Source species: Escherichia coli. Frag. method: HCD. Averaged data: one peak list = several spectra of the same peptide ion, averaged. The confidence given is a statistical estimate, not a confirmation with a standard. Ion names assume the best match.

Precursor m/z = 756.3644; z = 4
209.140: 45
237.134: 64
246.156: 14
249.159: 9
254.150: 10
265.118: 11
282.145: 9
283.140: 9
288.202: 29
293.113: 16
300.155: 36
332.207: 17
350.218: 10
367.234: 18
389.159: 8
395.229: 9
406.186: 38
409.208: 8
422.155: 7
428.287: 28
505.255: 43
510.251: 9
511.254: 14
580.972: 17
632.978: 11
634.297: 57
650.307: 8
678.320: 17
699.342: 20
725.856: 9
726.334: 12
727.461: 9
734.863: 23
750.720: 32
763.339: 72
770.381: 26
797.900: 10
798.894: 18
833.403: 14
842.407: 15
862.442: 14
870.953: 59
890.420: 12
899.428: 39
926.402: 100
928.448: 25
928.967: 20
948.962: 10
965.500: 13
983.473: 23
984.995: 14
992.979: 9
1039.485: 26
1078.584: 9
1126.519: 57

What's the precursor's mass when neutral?
The calculation (m/z − 1.00728) × 4 returns 3021.428 Da.

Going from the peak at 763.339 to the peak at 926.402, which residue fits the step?
Spacing 163.063 -> tyrosine (Y), residue mass 163.063.

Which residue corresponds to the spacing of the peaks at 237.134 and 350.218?
Here the gap is 113.084, a match for leucine or isoleucine (L/I) with its residue mass of 113.084.

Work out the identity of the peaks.
246.156 y2 | 406.186 y3 | 505.255 y4 | 634.297 y5 | 763.339 y6 | 926.402 y7 | 1039.485 y8 | 1126.519 y9 | 237.134 b2 | 350.218 b3 | 510.251 b4 | 678.320 b12(2+) | 734.863 b13(2+) | 770.381 b14(2+) | 798.894 b15(2+) | 842.407 b16(2+) | 899.428 b17(2+) | 948.962 b18(2+) | 632.978 b18(3+) | 389.159 y3-17 | 332.207 b3-18 | 725.856 b13-18(2+) | 833.403 b16-18(2+) | 890.420 b17-18(2+) | 983.473 b19-18(2+) | 209.140 a2 | 265.118 int(YE-28) | 293.113 int(YE) | 422.155 int(YEE)

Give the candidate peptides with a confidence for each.
1) HVLC[Carbamidomethyl]TDISRDGTLAGSNVSLYEEVC[Carbamidomethyl]AR [99%]

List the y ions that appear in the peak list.
y2, y3, y4, y5, y6, y7, y8 and y9.

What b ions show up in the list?
b2, b3, b4, b12, b13, b14, b15, b16, b17 and b18.

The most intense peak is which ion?
The ion observed at m/z 926.402 is y7. It represents the last 7 residues (YEEVCAR), charge 1+.